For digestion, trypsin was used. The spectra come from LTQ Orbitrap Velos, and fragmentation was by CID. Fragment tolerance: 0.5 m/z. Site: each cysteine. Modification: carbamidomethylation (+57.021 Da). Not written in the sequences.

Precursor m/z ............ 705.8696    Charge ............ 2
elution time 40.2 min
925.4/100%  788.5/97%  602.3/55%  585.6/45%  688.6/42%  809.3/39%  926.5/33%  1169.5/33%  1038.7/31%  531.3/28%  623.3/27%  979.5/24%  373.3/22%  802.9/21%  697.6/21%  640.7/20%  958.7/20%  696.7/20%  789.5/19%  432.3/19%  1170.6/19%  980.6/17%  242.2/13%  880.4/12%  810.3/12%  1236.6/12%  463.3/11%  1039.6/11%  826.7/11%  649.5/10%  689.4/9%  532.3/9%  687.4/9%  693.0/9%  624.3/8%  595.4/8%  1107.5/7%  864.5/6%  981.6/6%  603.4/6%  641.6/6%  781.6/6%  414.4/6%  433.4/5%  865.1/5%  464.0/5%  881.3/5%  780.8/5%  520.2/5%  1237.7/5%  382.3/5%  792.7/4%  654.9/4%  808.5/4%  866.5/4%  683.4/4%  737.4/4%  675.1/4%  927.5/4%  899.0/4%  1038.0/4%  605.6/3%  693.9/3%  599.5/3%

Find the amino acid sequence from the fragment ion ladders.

Given a precursor m/z of 705.8696 and a charge of 2+, the neutral mass equals 1409.725 Da.

Reading from the C-terminal end, the y series starts at water plus a proton (19.018):
y? 432.3: +413.3 = an unread stretch
y? 531.3: +99.0 = V
y? 602.3: +71.0 = A
y? 788.5: +186.2 = W
y? 925.4: +136.9 = H
y? 1038.7: +113.3 = L/I
y? 1169.5: +130.8 = M
Going from the last y ion to the whole peptide (MH+): 241.2 = perhaps K/Q + L/I (order unknown)

b ladder (N-terminus first), start = proton (1.007):
b2 242.2: +241.2 = perhaps K/Q + L/I (order unknown)
b3 373.3: +131.1 = M
b5 623.3: +250.0 = perhaps H + L/I, or S + Y (order unknown)
b6 809.3: +186.0 = W
b7 880.4: +71.1 = A
b8 979.5: +99.1 = V
b9 1107.5: +128.0 = K/Q
b10 1236.6: +129.1 = E
From the last b ion to the whole peptide (MH+ - H2O): 156.1 = R

Together the steps give <gap 241.2>MLHWAV(K/Q)ER, with each open stretch written as its mass. I and L are not distinguished.

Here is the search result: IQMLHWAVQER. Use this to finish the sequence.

241.2: IQ, 241.143 by calculation
Peptide mass: 1409.724 Da (calculated).

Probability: 0.99
Matched peaks: 242.2 is b2, 373.3 is b3, 432.3 is y3, 433.4 is y3 isotope, 463.3 is y7(2+), 531.3 is y4, 532.3 is y4 isotope, 585.6 is y9(2+), 595.4 is a5, 602.3 is y5, 603.4 is y5 isotope, 623.3 is b5, 624.3 is b5 isotope, 649.5 is y10(2+), 696.7 is p-18(2+), 788.5 is y6, 789.5 is y6 isotope, 809.3 is b6, 810.3 is b6 isotope, 880.4 is b7, 881.3 is b7 isotope, 925.4 is y7, 926.5 is y7 isotope, 979.5 is b8, 980.6 is b8 isotope, 1038.7 is y8, 1039.6 is y8 isotope, 1107.5 is b9, 1169.5 is y9, 1170.6 is y9 isotope, 1236.6 is b10, 1237.7 is b10 isotope